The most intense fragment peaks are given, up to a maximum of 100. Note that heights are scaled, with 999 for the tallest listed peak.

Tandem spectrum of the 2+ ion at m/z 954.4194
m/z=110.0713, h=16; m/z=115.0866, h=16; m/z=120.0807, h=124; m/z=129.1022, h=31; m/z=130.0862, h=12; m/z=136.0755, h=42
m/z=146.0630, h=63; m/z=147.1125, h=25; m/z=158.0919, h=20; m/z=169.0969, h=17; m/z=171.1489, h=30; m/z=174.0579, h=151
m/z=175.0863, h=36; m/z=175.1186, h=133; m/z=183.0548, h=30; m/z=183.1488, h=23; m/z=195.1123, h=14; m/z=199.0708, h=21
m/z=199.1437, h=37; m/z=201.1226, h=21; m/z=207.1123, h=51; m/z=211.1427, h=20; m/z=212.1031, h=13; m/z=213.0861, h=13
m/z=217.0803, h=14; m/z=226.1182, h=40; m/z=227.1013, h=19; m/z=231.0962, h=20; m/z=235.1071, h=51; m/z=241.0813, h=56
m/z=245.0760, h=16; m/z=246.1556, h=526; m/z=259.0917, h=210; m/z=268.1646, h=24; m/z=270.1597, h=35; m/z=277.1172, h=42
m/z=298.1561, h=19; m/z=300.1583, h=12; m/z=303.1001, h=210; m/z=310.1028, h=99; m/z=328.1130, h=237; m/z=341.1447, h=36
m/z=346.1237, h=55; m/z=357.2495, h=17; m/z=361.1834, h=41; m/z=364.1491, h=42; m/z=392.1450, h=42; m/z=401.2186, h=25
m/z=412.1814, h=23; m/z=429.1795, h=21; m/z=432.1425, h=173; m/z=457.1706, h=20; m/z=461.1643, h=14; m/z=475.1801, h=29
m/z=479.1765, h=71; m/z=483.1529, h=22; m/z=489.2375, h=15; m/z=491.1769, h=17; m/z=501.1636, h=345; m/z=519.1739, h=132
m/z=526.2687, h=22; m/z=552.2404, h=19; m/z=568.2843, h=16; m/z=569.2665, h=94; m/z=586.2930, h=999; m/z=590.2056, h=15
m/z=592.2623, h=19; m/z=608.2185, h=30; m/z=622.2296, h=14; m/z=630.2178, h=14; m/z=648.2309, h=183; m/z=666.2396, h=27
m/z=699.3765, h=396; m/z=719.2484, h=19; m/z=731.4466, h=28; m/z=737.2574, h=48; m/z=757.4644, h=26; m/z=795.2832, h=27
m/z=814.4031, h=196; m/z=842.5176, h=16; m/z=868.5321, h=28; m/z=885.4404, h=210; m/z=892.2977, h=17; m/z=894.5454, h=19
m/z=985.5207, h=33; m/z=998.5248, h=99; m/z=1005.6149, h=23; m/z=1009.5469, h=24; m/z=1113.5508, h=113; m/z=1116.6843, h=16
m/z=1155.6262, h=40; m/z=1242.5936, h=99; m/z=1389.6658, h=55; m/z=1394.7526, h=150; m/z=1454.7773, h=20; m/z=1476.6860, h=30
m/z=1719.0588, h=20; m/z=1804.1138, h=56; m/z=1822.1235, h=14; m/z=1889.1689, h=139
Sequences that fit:
#1 (+42.01)-MEESFEDLADIPQDAR (near certain)
Chemical formula: C80H122N20O32S
Calculated mass: 1906.8255 Da
Precursor error: -0.6 ppm
Intensity explained: 78%
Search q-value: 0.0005
Precursor neutral mass: 1906.824 Da
Order not shown by the fragments: none
Annotation: immonium F at 120.0807; a(1)+ at 146.0630; y(1)-NH3+ at 158.0919; b(1)+ at 174.0579; y(1)+ at 175.1186; internal-IP-CO at 183.1488; internal-ES-H2O at 199.0708; internal-SF-CO at 207.1123; internal-IP at 211.1427; internal-ES at 217.0803; internal-PQ at 226.1182; internal-EE-CO at 231.0962; internal-SF at 235.1071; internal-EE-H2O at 241.0813; internal-ED at 245.0760; y(2)+ at 246.1556; internal-EE at 259.0917; internal-FE at 277.1172; b(2)+ at 303.1001; internal-EES-H2O at 328.1130; internal-PQD at 341.1447; internal-EES at 346.1237; y(3)+ at 361.1834; internal-ESF at 364.1491; internal-FED at 392.1450; internal-PQDA at 412.1814; b(3)+ at 432.1425; internal-SFED at 479.1765; y(4)+ at 489.2375; a(4)+ at 491.1769; b(4)-H2O+ at 501.1636; b(4)+ at 519.1739; y(5)-H2O+ at 568.2843; y(5)-NH3+ at 569.2665; y(5)+ at 586.2930; b(5)-H2O+ at 648.2309; b(5)+ at 666.2396; y(6)+ at 699.3765; b(6)+ at 795.2832; y(7)+ at 814.4031; y(8)+ at 885.4404; b(7)-H2O+ at 892.2977; y(9)+ at 998.5248; y(10)+ at 1113.5508; y(11)+ at 1242.5936; y(12)+ at 1389.6658; y(13)+ at 1476.6860

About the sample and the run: Species in the dataset: Spodoptera frugiperda and Trichoplusia ni. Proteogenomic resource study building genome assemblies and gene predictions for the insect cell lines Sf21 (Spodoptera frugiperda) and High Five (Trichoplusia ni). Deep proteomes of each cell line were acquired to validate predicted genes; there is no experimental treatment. Recorded for this sample: strain: Sf21; material: cells; extract: tryptic peptides, high pH reversed-phase prefractionated; method: MaxQuant Andromeda peak list, HCD FTMS. The proteins had been digested by trypsin. Fragment m/z values are singly charged equivalents where a charge could be assigned, and as recorded otherwise.